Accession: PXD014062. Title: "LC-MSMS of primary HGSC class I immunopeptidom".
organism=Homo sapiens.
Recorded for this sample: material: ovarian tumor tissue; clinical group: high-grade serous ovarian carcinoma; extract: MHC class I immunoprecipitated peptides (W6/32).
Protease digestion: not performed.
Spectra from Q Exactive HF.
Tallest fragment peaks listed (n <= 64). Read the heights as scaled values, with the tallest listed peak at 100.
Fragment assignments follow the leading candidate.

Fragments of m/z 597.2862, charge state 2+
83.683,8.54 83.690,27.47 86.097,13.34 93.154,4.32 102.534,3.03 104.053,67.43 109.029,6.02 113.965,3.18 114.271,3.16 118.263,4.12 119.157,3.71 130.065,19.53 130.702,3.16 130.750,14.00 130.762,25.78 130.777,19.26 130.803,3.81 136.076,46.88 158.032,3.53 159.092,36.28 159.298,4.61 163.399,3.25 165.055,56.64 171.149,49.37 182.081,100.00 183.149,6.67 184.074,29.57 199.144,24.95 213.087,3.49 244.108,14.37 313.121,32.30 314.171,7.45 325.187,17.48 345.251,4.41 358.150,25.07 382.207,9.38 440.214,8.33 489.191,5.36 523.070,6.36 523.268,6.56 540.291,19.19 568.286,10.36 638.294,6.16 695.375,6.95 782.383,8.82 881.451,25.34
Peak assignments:
y1 +Y: 182.081
y2 +M: 313.121
b2 +VV: 199.144
b3 +D: 314.171
b7: 695.375
b8 +W: 881.451
a2: 171.149
internal-DP: 213.087
internal-GW: 244.108
internal-PLN: 325.187
internal-NGW: 358.150
internal-PLNG: 382.207
internal-DPLN: 440.214
internal-NGWM: 489.191
internal-PLNGW: 568.286
immonium L/I: 86.097
immonium M: 104.053
immonium Y: 136.076
immonium W: 159.092
Likeliest peptide: VVDPLNGWMY, 0.99
PTMs: none; Elemental formula: C56H80N12O15S; Calculated monoisotopic mass: 1192.5587 Da; Mass error: -0.7 ppm; Intensity explained: 62%; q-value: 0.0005; Taxon: Homo sapiens; Observed mass: 1192.558 Da; Stretches of unproven order: P4-G7